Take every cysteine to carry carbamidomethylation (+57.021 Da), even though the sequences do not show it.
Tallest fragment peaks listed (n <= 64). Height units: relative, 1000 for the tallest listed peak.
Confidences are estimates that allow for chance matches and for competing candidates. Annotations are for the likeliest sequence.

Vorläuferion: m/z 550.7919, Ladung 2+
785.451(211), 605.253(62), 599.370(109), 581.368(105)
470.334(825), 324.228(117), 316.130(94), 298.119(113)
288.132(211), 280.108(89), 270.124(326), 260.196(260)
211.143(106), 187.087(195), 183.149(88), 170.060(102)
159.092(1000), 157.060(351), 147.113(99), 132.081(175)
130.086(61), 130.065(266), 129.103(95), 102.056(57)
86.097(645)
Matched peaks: 147.113 [y1+ +K], 260.196 [y2+ +L], 470.334 [y4+ +PL], 599.370 [y5+ +E], 785.451 [y6+ +W], 316.130 [b2+ +EW], 129.103 [y1-H2O+], 130.086 [y1-NH3+], 581.368 [y5-H2O+], 298.119 [b2-H2O+], 102.056 [a1+], 288.132 [a2+], 183.149 [internal PL-CO], 211.143 [internal PL], 324.228 [internal PLL], 86.097 [imm L/I], 159.092 [imm W]
Call: EWWEPLLK (99%)
PTMs: none; Chemical formula: C55H77N11O13; Calculated monoisotopic mass: 1099.5702 Da; Share of listed intensity explained: 73%; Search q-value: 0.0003; Observed mass: 1099.569 Da; Order not fixed by the main ion series: E1-W2, P5-L6

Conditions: Species: Microbacterium sp. Recorded for this sample: strain: HG3. Enzyme used for proteolysis: trypsin. Instrument | Q Exactive HF.